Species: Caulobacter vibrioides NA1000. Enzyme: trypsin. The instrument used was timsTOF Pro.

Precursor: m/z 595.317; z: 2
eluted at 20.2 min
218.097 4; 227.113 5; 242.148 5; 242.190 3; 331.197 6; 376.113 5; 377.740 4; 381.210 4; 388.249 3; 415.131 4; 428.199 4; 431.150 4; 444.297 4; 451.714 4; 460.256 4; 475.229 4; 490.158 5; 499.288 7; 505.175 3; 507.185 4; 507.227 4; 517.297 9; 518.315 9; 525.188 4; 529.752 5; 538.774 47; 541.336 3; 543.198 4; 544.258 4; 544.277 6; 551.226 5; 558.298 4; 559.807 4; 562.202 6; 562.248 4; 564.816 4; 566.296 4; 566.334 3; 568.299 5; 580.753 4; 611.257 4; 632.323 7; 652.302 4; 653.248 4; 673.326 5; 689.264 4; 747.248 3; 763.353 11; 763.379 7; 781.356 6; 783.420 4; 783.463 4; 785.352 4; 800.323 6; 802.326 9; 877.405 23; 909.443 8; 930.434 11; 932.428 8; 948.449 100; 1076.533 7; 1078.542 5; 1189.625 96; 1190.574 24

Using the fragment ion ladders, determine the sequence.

A neutral mass of 1188.619 Da follows from the precursor at m/z 595.317 with charge 2+.

Reading from the C-terminal end, the y series starts at water plus a proton (19.018):
y 388.249: +369.231 = an open gap
y 517.297: +129.048 = E
y 632.323: +115.026 = D
y 763.353: +131.030 = M
y 877.405: +114.052 = N
y 948.449: +71.044 = A
y 1076.533: +128.084 = K
Taking the last y ion from MH+ leaves 113.09 = L/I

The b ions, taken from the N-terminus, build up from a proton (1.007):
b2 242.190: +241.183 = tentatively K + L/I, order unknown
b 558.298: +316.108 = an open gap
b 673.326: +115.028 = D
b 930.434: +257.108 = tentatively A + W, or E + Q, order unknown
Taking water and the last b ion from MH+ leaves 241.18 = tentatively K + L/I, order unknown

b 930.434 plus y 388.249 differs from the neutral mass plus two protons by 128.05 = Q

Putting the steps together: LKANMDEQ{241.18}. This is not a full sequence. Read L as L or I.

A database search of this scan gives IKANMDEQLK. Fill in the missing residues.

Gap 241.18 -> LK (241.179)
Whole peptide: calculated 1188.617 Da, measured 1188.619.

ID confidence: near certain
Peak assignments: 242.148: int QL, 242.190: b2, 376.113: int MDE, 388.249: y3, 490.158: int NMDE, 499.288: y4-H2O, 517.297: y4, 538.774: y9^2, 558.298: b5, 632.323: y5, 673.326: b6, 763.353: y6, 785.352: b7-NH3, 877.405: y7, 930.434: b8, 948.449: y8, 1076.533: y9, 1189.625: precursor